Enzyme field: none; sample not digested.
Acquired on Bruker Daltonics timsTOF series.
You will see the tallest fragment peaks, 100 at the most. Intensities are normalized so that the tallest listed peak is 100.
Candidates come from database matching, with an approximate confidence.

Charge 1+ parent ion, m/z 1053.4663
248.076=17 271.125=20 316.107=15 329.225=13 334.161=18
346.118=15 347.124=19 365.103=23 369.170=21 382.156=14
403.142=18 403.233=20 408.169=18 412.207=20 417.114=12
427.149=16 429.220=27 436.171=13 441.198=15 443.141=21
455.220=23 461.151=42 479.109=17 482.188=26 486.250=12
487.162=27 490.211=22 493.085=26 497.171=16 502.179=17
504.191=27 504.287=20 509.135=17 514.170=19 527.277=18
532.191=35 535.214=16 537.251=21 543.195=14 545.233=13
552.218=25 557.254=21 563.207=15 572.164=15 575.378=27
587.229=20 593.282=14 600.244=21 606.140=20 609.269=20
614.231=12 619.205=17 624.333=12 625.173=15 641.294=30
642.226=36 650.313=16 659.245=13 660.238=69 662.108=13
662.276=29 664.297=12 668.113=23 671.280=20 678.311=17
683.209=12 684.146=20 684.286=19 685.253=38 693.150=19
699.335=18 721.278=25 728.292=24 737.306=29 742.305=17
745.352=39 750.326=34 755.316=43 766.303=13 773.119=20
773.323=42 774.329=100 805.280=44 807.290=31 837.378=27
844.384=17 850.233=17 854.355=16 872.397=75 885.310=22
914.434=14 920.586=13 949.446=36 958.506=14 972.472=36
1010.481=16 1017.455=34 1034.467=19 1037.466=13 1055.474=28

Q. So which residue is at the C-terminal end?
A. Y, tyrosine.

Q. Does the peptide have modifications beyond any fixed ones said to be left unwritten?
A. No, there is none to report.

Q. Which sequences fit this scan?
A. DTEDAQLVY, 99%

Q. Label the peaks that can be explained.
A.
837.38: y7
346.12: b3
461.15: b4
532.19: b5
660.24: b6
773.32: b7
872.40: b8
443.14: b4-H2O
514.17: b5-H2O
642.23: b6-H2O
755.32: b7-H2O
854.36: b8-H2O
504.19: a5
844.38: a8

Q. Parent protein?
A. Extracellular matrix organizing protein FRAS1 (FRAS1, Q86XX4), residues 2473 to 2481.